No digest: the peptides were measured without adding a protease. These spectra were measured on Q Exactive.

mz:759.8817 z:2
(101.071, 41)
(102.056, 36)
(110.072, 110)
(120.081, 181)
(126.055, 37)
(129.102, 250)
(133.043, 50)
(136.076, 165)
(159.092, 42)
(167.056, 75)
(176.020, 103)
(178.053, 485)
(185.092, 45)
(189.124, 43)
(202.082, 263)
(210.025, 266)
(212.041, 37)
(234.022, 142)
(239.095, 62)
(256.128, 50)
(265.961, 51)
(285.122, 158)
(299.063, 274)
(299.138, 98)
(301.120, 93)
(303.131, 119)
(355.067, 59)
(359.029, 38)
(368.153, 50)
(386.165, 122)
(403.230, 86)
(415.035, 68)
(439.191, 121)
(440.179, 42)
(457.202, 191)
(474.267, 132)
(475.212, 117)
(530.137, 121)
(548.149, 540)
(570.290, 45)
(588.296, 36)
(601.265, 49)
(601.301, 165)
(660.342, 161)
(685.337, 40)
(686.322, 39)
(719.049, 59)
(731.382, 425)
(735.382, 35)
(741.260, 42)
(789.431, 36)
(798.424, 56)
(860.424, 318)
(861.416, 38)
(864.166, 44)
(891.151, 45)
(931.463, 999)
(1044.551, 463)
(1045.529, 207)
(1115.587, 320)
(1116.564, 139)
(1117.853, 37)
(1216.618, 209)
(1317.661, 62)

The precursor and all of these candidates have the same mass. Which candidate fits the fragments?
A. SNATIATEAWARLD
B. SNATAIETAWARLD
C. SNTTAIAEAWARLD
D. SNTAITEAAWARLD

Final answer: C, SNTTAIAEAWARLD.

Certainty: confident
Fragment matches:
y3+	403.230
y4+	474.267
y5+	660.342
y6+	731.382
y7+	860.424
y8+	931.463
y9+	1044.551
y10+	1115.587
y11+	1216.618
y12+	1317.661
b2+	202.082
b3+	303.131
b5+	475.212
b6+	588.296
b3-H2O+	285.122
b4-H2O+	386.165
b5-H2O+	457.202
b6-H2O+	570.290
Imm-E	102.056
Imm-W	159.092